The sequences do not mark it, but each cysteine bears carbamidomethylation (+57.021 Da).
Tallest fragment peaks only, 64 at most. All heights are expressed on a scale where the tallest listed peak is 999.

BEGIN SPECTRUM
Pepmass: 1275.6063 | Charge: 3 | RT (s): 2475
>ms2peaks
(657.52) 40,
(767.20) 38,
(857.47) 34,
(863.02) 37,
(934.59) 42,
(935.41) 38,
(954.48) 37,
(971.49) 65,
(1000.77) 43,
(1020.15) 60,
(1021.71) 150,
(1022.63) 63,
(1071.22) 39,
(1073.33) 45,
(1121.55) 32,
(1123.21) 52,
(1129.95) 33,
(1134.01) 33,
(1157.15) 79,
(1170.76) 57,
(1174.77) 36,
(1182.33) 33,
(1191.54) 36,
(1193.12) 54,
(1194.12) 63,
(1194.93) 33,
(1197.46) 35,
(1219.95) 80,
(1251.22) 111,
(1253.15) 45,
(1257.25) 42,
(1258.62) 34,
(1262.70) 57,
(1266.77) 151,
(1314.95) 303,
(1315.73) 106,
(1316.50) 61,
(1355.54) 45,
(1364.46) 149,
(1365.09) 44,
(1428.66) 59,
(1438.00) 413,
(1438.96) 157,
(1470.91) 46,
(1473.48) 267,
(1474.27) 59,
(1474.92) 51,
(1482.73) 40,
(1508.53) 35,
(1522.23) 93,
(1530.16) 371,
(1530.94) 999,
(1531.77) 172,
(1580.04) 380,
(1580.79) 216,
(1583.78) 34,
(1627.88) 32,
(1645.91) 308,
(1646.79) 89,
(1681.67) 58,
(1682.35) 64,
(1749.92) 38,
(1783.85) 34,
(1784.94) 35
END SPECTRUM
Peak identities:
y9: 971.49
y19^2: 1021.71
y20^2 +V: 1071.22
y21^2 +T: 1121.55
y22^2 +A: 1157.15
y25^2 +DEA: 1314.95
y26^2 +V: 1364.46
y27^2 +F: 1438.00
y28^2 +A: 1473.48
y29^2 +N: 1530.16
y30^2 +V: 1580.04
b11: 1197.46
b15: 1583.78
b17 +TV: 1783.85
b22^2: 1170.76
y9-NH3: 954.48
b17 13C: 1784.94
Top candidate: GYDEAMVNAFVDEAATVTLDNIGDKVDEPEAVADLK
How sure: probable, 90%
Modified residues: none | Calculated monoisotopic mass: 3823.7986 Da | Intensity explained: 38% | Backbone bonds with an ion: 12 of 35 | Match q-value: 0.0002 | Order not shown by the fragments: G1-M6, D12-A14, T18-I22, G23-D27, E28-K36

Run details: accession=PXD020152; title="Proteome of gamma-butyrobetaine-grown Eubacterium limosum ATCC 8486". Species sampled: Eubacterium limosum. Conditions of this sample: strain: ATCC 8486; genome: CP019962.1; material: cells; treatment: gamma-butyrobetaine as growth substrate; dose: 50 mM; medium: defined anaerobic low salt medium. For digestion, trypsin was used. Acquisition instrument: Orbitrap Fusion. Fragment masses are of low resolution, good to about 0.5 m/z.